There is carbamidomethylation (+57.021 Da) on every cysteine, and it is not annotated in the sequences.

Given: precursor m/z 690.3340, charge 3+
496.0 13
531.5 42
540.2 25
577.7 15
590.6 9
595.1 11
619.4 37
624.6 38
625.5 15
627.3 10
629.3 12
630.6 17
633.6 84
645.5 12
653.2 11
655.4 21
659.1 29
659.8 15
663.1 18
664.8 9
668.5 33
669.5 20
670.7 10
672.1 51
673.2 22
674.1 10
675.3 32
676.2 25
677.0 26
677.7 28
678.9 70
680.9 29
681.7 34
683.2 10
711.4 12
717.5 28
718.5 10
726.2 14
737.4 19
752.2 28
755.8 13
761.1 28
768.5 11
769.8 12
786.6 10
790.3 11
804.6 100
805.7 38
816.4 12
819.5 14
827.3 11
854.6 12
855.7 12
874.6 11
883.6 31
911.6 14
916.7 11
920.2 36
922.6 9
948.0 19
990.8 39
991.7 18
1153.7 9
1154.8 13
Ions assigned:
  496.0 y8++
  531.5 y4
  577.7 y9++
  624.6 b10-H2O++
  630.6 y5
  633.6 b10++
  668.5 b6
  677.0 b11++
  717.5 y6
  718.5 y6 M+1
  752.2 y12++
  786.6 y7-H2O
  804.6 y7
  805.7 y7 M+1
  883.6 b15++
  948.0 b16++
  1153.7 y9
Candidates:
#1 ARNPQTTM(ox)YWSSVNLER (0.99)
PTMs: oxidation on M8
Molecular formula: C88H137N27O29S
Calculated mass: 2067.9796 Da
Matched intensity: 37%
Protein match: Uncharacterized protein (SELMODRAFT_428388, D8T2M9)
Position in protein: 203-219
Residues whose order the peaks leave open: A1-Q5, T7-M8, N14-L15

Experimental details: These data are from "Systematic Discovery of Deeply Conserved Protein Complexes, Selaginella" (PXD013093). Organism of origin: Selaginella moellendorffii. Sample details: run type: fraction series; material: green tissue; extract: native protein extract, size exclusion chromatography; fraction: SEC fraction 33. Proteins were subjected to digestion with trypsin. Acquisition was done on Orbitrap Fusion Lumos. Low-resolution MS/MS; allow 0.5 m/z on fragment masses.